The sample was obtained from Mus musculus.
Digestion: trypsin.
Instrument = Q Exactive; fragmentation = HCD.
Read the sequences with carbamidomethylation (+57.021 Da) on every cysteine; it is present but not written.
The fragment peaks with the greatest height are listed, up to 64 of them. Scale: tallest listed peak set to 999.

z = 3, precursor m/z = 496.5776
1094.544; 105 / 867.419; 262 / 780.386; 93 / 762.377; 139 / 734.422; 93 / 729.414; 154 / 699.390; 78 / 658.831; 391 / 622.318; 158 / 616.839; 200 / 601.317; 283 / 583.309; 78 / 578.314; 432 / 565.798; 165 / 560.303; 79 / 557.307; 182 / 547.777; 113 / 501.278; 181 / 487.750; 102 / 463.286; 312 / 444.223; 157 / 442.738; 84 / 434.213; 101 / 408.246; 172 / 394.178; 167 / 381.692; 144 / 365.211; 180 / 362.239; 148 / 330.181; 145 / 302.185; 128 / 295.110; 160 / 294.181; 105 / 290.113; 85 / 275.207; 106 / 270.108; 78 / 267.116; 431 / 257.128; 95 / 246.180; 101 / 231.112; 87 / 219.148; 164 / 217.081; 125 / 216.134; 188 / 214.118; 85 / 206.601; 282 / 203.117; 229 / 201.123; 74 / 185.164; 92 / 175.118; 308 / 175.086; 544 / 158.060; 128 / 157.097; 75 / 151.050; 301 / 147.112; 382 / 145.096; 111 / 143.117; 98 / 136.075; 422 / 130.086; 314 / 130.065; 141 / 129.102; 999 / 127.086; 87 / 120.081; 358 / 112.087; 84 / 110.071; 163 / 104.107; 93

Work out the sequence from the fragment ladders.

Given a precursor m/z of 496.5776 and a charge of 3+, the neutral mass equals 1486.711 Da.

y fragments, read from the C-terminus, starting with one water and one proton (19.018):
y1 147.112: +128.094 = K
y2 275.207: +128.095 = K
y3 362.239: +87.032 = S
y4 463.286: +101.047 = T
y5 578.314: +115.028 = D
y? 780.386: +202.072 = a mass that would fit A + M, or D + S
y? 867.419: +87.033 = S
y? 1094.544: +227.125 = a mass that would fit A + R, or L/I + N, or Q + V
Remaining mass between the last y ion and MH+: 393.17 = a stretch of undetermined residues

b series, read from the N-terminus, beginning at a proton (1.007):
b2 295.110: +294.103 = a mass that would fit F + M(+15.99), or M + Y
b3 394.178: +99.068 = V

What the steps support is (294.103 Da)V(227.125 Da)S(202.072 Da)DTSKK; they leave the rest open.

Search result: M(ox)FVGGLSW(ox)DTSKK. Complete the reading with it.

- M(ox)F: calculated 294.104, observed 294.103
- GGL: calculated 227.127, observed 227.125
- W(ox): calculated 202.074, observed 202.072
Total: 1486.713 Da calculated, 1486.711 Da from the precursor.

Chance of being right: 0.90
Explained peaks:
120.08	imm. F
129.10	y1-H2O
130.09	y1-NH3
147.11	y1
214.12	int VGG
231.11	b2-CH4SO
267.12	a2
275.21	y2
295.11	b2
330.18	b3-CH4SO
362.24	y3
381.69	y6-H2O(2+)
394.18	b3
434.21	y7(2+)
444.22	b5-CH4SO
463.29	y4
547.78	y10(2+)
557.31	b6-CH4SO
560.30	y5-H2O
578.31	y5
762.38	y6-H2O
780.39	y6
867.42	y7
1094.54	y10